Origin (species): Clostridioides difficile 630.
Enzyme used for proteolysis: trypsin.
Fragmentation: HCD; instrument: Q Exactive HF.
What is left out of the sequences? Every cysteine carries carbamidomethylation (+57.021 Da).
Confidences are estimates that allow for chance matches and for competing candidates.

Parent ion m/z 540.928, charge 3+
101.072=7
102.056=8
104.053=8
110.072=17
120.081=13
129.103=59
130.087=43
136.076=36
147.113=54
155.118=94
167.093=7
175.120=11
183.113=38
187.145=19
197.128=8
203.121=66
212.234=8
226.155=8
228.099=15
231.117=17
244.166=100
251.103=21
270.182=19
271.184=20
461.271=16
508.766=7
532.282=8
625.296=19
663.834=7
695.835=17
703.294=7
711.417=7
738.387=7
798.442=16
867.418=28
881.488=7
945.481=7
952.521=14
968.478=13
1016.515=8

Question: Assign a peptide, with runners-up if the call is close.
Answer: VMSSAEAM[Oxidation]SHLSNIK, 99%

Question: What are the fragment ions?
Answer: 147.113 = y1 +K | 461.271 = y4 +SNI | 711.417 = y6 +HL | 798.442 = y7 +S | 945.481 = y8 +M[Oxidation] | 1016.515 = y9 +A | 508.766 = y9^2+ | 695.835 = y13^2+ | 231.117 = b2 +VM | 129.103 = y1-18 | 130.087 = y1-17 | 881.488 = y8-64 | 952.521 = y9-64 | 663.834 = y13-64^2+ | 203.121 = a2 | 102.056 = immonium E | 104.053 = immonium M | 110.072 = immonium H

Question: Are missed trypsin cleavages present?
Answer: No missed cleavages.

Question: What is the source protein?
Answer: Protein-arginine kinase (mcsB, Q18CB0), residues 263 to 277.

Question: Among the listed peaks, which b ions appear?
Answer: b2.